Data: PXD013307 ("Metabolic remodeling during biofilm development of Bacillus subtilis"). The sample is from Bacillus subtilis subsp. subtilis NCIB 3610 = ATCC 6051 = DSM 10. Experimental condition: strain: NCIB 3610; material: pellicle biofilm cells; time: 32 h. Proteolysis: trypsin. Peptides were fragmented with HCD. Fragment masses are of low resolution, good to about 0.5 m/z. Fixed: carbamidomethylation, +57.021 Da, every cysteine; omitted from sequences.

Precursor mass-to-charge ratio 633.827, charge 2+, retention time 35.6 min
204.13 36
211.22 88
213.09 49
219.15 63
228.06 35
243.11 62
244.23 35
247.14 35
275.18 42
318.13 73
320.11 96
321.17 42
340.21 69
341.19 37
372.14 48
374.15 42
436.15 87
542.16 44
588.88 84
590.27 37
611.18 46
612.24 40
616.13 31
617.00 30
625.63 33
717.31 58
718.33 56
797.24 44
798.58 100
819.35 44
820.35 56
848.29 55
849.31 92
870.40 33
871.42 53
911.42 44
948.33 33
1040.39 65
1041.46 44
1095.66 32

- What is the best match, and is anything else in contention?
  AREIWYLCR (95%)

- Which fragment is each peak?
  228.06 b2, 611.18 y4, 797.24 y5, 819.35 b6